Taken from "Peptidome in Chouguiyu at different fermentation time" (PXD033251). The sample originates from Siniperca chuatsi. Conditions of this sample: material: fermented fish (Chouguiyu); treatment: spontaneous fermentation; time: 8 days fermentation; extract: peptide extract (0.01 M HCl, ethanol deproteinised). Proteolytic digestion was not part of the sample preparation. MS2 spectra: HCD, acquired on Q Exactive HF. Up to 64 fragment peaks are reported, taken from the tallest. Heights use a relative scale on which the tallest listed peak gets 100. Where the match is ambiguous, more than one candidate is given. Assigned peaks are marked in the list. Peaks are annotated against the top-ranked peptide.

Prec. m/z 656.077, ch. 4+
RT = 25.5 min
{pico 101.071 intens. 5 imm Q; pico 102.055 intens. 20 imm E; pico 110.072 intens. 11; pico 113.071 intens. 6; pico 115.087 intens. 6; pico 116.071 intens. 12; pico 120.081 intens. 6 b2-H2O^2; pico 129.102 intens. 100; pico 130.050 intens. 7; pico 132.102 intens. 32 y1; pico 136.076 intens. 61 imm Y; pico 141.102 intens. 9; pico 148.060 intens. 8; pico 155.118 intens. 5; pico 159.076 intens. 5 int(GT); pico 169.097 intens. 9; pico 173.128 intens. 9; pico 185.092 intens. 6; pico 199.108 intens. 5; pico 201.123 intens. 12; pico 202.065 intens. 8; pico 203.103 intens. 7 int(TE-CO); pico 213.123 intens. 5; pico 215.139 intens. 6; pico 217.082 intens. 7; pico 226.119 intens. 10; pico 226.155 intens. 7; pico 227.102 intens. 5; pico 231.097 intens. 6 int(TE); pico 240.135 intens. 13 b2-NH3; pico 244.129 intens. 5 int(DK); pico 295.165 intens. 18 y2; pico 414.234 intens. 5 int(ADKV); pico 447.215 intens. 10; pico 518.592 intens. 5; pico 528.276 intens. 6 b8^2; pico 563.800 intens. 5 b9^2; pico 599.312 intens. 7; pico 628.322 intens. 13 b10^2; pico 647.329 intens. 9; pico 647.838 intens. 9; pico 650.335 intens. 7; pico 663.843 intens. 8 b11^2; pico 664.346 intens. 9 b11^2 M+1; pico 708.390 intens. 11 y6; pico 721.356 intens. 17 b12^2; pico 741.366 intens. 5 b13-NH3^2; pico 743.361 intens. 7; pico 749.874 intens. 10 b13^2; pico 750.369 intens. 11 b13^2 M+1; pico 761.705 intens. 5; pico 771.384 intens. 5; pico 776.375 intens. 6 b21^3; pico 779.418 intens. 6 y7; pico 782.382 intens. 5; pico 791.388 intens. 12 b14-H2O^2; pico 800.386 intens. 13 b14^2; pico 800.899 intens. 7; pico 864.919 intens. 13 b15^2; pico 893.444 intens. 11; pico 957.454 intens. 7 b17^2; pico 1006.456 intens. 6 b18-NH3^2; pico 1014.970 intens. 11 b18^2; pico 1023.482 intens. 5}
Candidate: KQKQREEQAEADGTENADKVAYL - confident
PTMs: none; Calculated mass: 2620.2729 Da; Neutral mass: 2620.279 Da; Stretches of unproven order: K1-Q8, K19-A21